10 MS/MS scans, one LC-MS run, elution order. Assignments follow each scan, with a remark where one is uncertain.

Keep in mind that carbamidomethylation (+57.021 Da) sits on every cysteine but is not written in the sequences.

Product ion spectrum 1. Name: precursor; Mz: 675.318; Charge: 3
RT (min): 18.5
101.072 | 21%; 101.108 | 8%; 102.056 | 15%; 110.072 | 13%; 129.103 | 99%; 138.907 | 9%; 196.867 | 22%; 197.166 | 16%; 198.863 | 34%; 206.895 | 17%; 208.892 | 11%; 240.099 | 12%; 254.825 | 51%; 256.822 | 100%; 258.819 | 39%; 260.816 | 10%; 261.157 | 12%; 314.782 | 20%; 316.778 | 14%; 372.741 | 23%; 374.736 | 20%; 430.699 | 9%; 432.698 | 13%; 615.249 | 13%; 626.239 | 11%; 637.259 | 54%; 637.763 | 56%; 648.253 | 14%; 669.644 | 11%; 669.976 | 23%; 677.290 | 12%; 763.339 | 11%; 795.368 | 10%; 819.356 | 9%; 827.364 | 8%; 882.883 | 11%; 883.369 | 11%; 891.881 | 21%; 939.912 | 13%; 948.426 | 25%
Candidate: KLEQSEEEQQQQQQNK with a sodium ion in place of a proton (+21.982 Da); the site is not settled
Confidence: toss-up
Measured neutral mass: 2022.932 Da
Interpreted peaks: 101.072 = imm. Q, 101.108 = a1, 102.056 = imm. E, 129.103 = y1-H2O, 261.157 = y2, 669.644 = prec-NH3^3, 669.976 = prec-NH3^3 13C, 763.339 = y12^2, 827.364 = y13^2, 882.883 = y14-H2O^2, 883.369 = y14-NH3^2, 891.881 = y14^2, 939.912 = y15-NH3^2, 948.426 = y15^2

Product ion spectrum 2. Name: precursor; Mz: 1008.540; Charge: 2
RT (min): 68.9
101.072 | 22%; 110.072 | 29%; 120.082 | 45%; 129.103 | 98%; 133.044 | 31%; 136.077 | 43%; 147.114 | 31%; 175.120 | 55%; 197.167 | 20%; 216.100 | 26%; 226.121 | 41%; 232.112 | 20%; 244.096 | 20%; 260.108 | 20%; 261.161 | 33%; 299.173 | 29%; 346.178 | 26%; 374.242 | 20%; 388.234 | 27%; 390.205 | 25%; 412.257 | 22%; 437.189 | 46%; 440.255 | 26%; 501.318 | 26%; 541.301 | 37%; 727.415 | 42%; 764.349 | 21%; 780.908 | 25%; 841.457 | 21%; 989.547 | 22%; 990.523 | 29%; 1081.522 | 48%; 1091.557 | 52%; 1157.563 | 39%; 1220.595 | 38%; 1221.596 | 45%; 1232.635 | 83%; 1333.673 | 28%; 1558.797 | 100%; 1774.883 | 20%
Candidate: KITNPQLESYNPELVNR via the M+1 peak
Confidence: very likely
Protein match: peptidyl-tRNA hydrolase (CAALFM_CR01570WA, Q5A9C1) | Residues: 109-125 | Measured neutral mass: 2015.065 Da (M+1 peak)
Interpreted peaks: 101.072 = imm. Q, 136.077 = imm. Y, 175.120 = y1, 388.234 = y3, 440.255 = b4-NH3, 501.318 = y4, 727.415 = y6, 841.457 = y7, 1091.557 = y9, 1220.595 = y10, 1221.596 = y10 13C, 1333.673 = y11, 1558.797 = y13

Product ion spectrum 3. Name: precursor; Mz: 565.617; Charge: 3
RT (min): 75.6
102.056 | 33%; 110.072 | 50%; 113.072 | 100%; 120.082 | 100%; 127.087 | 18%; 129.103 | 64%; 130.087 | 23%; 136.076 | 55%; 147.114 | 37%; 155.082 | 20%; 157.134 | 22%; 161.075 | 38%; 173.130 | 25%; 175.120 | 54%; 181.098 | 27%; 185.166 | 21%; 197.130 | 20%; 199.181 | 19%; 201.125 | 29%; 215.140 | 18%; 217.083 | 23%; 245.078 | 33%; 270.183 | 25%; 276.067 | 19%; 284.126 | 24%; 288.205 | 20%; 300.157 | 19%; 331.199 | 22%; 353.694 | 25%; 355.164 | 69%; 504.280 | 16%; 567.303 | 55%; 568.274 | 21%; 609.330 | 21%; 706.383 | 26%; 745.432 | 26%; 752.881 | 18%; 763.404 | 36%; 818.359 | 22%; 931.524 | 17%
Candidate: YGHAANFGLGPGYLEK via the M+1 peak
Confidence: very likely
Protein match: Metalloendopeptidase (PRD1, Q5A2A7) | Residues: 440-455 | Measured neutral mass: 1693.829 Da (M+1 peak)
Interpreted peaks: 102.056 = imm. E, 110.072 = imm. H, 120.082 = imm. F, 129.103 = y1-H2O, 130.087 = y1-NH3, 136.076 = imm. Y, 147.114 = y1, 353.694 = y6^2, 609.330 = y5, 706.383 = y6, 763.404 = y7, 818.359 = b8

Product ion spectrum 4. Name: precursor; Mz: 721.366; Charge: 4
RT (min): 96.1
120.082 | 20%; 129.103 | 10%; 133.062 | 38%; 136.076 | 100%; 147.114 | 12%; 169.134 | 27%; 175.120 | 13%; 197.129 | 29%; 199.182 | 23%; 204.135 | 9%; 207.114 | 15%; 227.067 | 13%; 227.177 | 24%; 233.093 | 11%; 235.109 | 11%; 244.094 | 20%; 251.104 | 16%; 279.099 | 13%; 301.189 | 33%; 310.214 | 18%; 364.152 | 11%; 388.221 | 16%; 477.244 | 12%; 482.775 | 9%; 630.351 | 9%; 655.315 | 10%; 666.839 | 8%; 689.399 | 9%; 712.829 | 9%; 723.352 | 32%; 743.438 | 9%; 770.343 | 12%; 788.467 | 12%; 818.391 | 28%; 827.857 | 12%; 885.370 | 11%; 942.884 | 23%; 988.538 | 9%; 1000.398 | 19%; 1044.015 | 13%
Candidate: DQPVLLEPSSAHRDEDYSVIEISPGK via the M+1 peak
Confidence: very likely
Protein match: Mitochondrial transcription factor 1 (CAALFM_C202120WA, Q5ALP7) | Residues: 241-266 | Measured neutral mass: 2881.435 Da (M+1 peak)
Interpreted peaks: 129.103 = y1-H2O, 136.076 = imm. Y, 147.114 = y1, 204.135 = y2, 227.067 = b2-NH3, 244.094 = b2, 301.189 = y3, 310.214 = internal-PVL, 388.221 = y4, 630.351 = y6, 743.438 = y7, 1044.015 = y19^2

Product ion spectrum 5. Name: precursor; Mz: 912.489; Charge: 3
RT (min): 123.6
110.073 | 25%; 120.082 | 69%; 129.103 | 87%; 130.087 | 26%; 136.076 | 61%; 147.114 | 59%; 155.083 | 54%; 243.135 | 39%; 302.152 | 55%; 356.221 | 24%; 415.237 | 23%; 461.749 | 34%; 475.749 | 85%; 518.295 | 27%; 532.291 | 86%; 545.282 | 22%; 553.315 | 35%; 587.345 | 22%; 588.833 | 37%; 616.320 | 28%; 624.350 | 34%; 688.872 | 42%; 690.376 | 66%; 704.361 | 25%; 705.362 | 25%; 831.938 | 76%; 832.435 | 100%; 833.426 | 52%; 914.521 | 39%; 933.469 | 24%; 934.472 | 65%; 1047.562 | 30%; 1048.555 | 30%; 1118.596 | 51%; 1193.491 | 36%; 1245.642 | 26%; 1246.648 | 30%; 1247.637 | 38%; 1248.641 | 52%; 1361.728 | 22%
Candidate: RLPADHPYIIAEISDINEQVIAEK via the M+1 peak
Confidence: very likely
Protein match: Hgt17p (HGT17, A0A1D8PL74) | Residues: 284-307 | Measured neutral mass: 2734.445 Da (M+1 peak)
Interpreted peaks: 110.073 = imm. H, 129.103 = y1-H2O, 130.087 = y1-NH3, 136.076 = imm. Y, 147.114 = y1, 475.749 = b8^2, 532.291 = b9^2, 553.315 = b5, 588.833 = b10^2, 624.350 = b11^2, 688.872 = b12^2, 690.376 = b6, 933.469 = b8-NH3, 934.472 = b8-NH3 13C, 1245.642 = y11, 1246.648 = y11 13C

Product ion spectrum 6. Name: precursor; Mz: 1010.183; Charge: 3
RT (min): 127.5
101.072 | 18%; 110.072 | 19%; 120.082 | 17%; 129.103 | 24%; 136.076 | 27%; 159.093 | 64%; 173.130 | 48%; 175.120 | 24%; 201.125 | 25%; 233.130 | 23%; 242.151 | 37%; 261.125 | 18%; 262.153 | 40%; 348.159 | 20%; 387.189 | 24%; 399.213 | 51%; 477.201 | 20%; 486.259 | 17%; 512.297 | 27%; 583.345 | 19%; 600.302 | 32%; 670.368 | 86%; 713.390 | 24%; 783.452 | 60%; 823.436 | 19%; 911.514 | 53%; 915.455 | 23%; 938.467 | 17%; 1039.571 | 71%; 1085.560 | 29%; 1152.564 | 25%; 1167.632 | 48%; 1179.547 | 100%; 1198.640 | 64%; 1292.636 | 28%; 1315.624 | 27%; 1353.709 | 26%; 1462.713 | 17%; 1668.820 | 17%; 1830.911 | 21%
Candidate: SLGEVLKDNELPYSEWQQQISALHSR via the M+1 peak
Confidence: near certain
Protein match: Acetyl-CoA carboxylase (ACC1, A0A1D8PRR7) | Residues: 868-893 | Measured neutral mass: 3027.527 Da (M+1 peak)
Interpreted peaks: 101.072 = imm. Q, 110.072 = imm. H, 136.076 = imm. Y, 159.093 = imm. W, 173.130 = a2, 175.120 = y1, 201.125 = b2, 233.130 = internal-PY-CO, 242.151 = internal-QI, 261.125 = internal-PY, 262.153 = y2, 348.159 = internal-PYS, 387.189 = b4, 399.213 = y3, 477.201 = internal-PYSE, 486.259 = b5, 512.297 = y4, 670.368 = y6, 783.452 = y7, 911.514 = y8, 915.455 = y15^2, 1039.571 = y9, 1085.560 = b10, 1167.632 = y10, 1198.640 = b11, 1353.709 = y11

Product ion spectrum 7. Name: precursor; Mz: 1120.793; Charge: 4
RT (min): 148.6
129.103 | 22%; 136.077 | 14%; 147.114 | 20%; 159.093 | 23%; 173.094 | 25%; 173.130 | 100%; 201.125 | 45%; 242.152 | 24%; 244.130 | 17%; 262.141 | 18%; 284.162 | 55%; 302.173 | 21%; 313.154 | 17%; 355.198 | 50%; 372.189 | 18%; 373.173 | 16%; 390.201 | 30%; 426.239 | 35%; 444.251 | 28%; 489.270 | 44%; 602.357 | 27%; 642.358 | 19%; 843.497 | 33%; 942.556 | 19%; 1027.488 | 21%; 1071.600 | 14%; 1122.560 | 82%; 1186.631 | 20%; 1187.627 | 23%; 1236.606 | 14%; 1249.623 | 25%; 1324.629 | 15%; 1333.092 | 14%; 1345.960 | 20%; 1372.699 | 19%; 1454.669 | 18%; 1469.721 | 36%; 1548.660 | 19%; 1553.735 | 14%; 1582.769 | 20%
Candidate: SLTAAPEGSIVLLHACCHNPTGM(+15.99)DLTSEQWDEVLQIVQDK via the M+1 peak
Confidence: likely
Alternative assignments: SLTAAPEGSIVLLHACCHN(+0.98)PTGM(+15.99)DLTSEQWDEVLQIVQDK (long shot)
Deamidation and a 13C precursor both add about 1 Da.
Protein match: Aspartate transaminase (AAT1, A0A1D8PHC9) | Residues: 199-238 | Measured neutral mass: 4479.143 Da (M+1 peak)
Interpreted peaks, taking the likeliest candidate: 129.103 = y1-H2O, 147.114 = y1, 159.093 = imm. W, 173.094 = internal-TA, 173.130 = a2, 201.125 = b2, 242.152 = internal-LQ, 244.130 = y2-H2O, 262.141 = y2, 284.162 = b3-H2O, 302.173 = b3, 313.154 = internal-NPT, 355.198 = b4-H2O, 372.189 = y3-H2O, 373.173 = y3-NH3, 390.201 = y3, 426.239 = b5-H2O, 444.251 = b5, 489.270 = y4, 602.357 = y5, 843.497 = y7, 942.556 = y8, 1071.600 = y9, 1186.631 = y10, 1187.627 = y10 13C, 1345.960 = y35^3, 1372.699 = y11

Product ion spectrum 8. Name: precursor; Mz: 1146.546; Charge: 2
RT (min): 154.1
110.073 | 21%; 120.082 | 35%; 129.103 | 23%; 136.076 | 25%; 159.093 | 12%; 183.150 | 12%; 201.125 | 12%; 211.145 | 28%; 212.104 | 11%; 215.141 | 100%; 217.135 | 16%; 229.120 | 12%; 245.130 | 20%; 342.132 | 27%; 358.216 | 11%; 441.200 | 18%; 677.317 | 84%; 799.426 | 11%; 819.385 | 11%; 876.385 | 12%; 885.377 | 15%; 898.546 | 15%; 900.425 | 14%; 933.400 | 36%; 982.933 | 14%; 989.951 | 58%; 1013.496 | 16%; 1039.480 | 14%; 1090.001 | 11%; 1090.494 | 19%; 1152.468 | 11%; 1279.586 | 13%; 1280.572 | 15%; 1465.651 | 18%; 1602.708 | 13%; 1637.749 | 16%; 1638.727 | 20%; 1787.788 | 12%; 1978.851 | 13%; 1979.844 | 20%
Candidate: IPFFGQHWIYNPDPEDVPV plus a sodium ion in place of a proton (+21.982 Da), site not determined
Confidence: very likely
Protein match: Cytochrome b-c1 complex subunit 10, mitochondrial (QCR10, A0A1D8PDP8) | Residues: 60-78 | Measured neutral mass: 2291.077 Da
Interpreted peaks: 110.073 = imm. H, 120.082 = imm. F, 136.076 = imm. Y, 159.093 = imm. W, 183.150 = a2, 211.145 = b2, 212.104 = internal-NP, 215.141 = y2, 217.135 = internal-PF-CO, 245.130 = internal-PF, 358.216 = b3, 677.317 = y6, 989.951 = b16^2, 1013.496 = b8, 1039.480 = b17^2, 1090.001 = y18^2, 1090.494 = y18^2 13C, 1279.586 = y11, 1465.651 = y12, 1602.708 = y13, 1787.788 = y15, 1978.851 = b16, 1979.844 = b16 13C

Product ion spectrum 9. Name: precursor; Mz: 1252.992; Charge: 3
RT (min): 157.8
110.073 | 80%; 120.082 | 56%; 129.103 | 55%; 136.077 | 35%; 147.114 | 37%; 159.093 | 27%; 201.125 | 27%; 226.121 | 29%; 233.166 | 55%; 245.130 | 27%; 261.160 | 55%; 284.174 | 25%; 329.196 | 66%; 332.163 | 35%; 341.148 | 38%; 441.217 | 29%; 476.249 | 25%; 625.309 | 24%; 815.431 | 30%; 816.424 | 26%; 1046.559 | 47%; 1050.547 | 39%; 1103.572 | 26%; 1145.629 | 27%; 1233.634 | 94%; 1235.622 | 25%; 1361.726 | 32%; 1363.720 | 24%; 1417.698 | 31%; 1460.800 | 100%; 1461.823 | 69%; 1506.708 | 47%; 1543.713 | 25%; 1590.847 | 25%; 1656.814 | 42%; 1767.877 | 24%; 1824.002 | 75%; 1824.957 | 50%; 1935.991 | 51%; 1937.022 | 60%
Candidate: YSVLSLIDGAHGIGCIPQDLGN(+0.98)LKPDFYVTNLHK via the M+1 peak
Confidence: long shot
Alternative assignments: YSVLSLIDGAHGIGCIPQDLGNLKPDFYVTNLHK via the M+2 peak (long shot); YSVLSLIDGAHGIGCIPQ(+0.98)DLGNLKPDFYVTNLHK via the M+1 peak (long shot)
Deamidation and a 13C precursor both add about 1 Da.
Measured neutral mass: 3755.954 Da (M+1 peak)
Interpreted peaks, taking the likeliest candidate: 110.073 = imm. H, 120.082 = imm. F, 129.103 = y1-H2O, 136.077 = imm. Y, 147.114 = y1, 284.174 = y2, 332.163 = b3-H2O, 341.148 = internal-PQD, 1050.547 = y18^2, 1233.634 = y10, 1361.726 = y11

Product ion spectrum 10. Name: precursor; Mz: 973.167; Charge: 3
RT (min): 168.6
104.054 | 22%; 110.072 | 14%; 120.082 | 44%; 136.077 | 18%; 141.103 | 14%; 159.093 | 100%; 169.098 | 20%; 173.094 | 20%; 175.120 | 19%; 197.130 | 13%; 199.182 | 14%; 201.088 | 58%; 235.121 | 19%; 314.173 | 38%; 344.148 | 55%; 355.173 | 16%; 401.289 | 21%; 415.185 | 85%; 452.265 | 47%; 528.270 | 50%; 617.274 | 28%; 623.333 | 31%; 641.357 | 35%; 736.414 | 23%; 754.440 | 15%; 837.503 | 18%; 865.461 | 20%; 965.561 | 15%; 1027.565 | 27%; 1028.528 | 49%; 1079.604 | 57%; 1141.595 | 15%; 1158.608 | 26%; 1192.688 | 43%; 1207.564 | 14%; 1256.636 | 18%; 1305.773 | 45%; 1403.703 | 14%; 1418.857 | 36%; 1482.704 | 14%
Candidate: IPVTINNGFAMPAWFDIYELGNPHAK via the M+2 peak
Confidence: very likely
Protein match: Acyl-protein thioesterase 1 (CAALFM_C502400WA, Q5AGD1) | Residues: 59-84 | Measured neutral mass: 2916.479 Da (M+2 peak)
Interpreted peaks: 104.054 = imm. M, 110.072 = imm. H, 120.082 = imm. F, 136.077 = imm. Y, 159.093 = imm. W, 452.265 = y4, 617.274 = internal-PAWFD, 623.333 = y6, 736.414 = y7, 865.461 = y8, 1027.565 = b10, 1028.528 = y9, 1141.595 = y10, 1158.608 = b11, 1256.636 = y11, 1403.703 = y12

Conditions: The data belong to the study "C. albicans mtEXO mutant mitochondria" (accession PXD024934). The origin of the sample is Candida albicans. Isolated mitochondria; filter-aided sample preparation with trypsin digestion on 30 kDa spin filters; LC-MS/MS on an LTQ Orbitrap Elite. Recorded for this sample: material: isolated mitochondria; extract: FASP trypsin digest. The proteins had been digested by trypsin. Fragment spectra were generated by HCD and measured on LTQ Orbitrap Elite.